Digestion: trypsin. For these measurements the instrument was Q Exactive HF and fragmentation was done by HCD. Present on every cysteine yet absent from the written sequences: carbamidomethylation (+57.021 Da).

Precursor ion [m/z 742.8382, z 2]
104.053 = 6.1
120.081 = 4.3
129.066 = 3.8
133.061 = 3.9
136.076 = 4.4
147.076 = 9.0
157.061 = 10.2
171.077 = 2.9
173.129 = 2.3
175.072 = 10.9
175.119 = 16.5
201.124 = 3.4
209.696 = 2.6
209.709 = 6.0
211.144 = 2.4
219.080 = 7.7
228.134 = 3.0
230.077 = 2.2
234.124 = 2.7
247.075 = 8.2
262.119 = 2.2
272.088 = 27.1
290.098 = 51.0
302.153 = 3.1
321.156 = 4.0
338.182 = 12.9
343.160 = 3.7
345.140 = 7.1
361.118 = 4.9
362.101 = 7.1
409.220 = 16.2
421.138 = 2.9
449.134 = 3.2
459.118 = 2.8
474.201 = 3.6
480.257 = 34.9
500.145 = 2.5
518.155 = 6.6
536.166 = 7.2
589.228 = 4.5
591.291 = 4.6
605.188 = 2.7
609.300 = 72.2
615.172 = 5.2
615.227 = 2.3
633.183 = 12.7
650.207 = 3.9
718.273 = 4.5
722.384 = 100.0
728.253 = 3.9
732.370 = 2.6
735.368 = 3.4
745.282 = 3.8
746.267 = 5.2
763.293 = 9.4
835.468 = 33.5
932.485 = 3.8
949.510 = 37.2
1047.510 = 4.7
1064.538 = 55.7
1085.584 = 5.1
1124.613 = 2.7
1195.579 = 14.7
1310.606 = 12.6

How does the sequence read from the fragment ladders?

The precursor appears at m/z 742.8382 with charge 2+; its neutral mass is 1483.662 Da.

Starting from water plus a proton (19.018), the y series reads from the C-terminus:
y1 175.119: +156.101 = R
y2 338.182: +163.063 = Y
y3 409.220: +71.038 = A
y4 480.257: +71.037 = A
y5 609.300: +129.043 = E
y6 722.384: +113.084 = L/I
y7 835.468: +113.084 = L/I
y8 949.510: +114.042 = N
y9 1064.538: +115.028 = D
y10 1195.579: +131.041 = M
y11 1310.606: +115.027 = D
Going from the last y ion to the whole peptide (MH+): 174.06 = a gap consistent with S + S

With a proton (1.007) as the starting point, the b ladder from the N-terminus reads:
b2 175.072: +174.065 = a gap consistent with S + S
b3 290.098: +115.026 = D
b4 421.138: +131.040 = M
b5 536.166: +115.028 = D
b6 650.207: +114.041 = N
b7 763.293: +113.086 = L/I

These singly charged ions give only part of the sequence: [174.065 Da]DMDNLLEAAYR. Read L as L or I.

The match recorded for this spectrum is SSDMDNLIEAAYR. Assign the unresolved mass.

SS weighs 174.064, for the gap of 174.065.
Total: 1483.661 Da calculated, 1483.662 Da from the precursor.

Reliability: 0.99
Peak labels: 104.053 immonium M, 136.076 immonium Y, 147.076 a2+, 157.061 b2-H2O+, 175.072 b2+, 175.119 y1+, 219.080 DM-CO internal, 228.134 NL internal, 230.077 DN internal, 247.075 DM internal, 272.088 b3-H2O+, 290.098 b3+, 321.156 y2-NH3+, 338.182 y2+, 343.160 DNL internal, 361.118 MDN internal, 362.101 DMD internal, 409.220 y3+, 421.138 b4+, 449.134 SDMD internal, 474.201 MDNL internal, 480.257 y4+, 518.155 b5-H2O+, 536.166 b5+, 591.291 y5-H2O+, 609.300 y5+, 633.183 b6-NH3+, 650.207 b6+, 722.384 y6+, 745.282 b7-H2O+, 746.267 b7-NH3+, 763.293 b7+, 835.468 y7+, 932.485 y8-NH3+, 949.510 y8+, 1047.510 y9-NH3+, 1064.538 y9+, 1195.579 y10+, 1310.606 y11+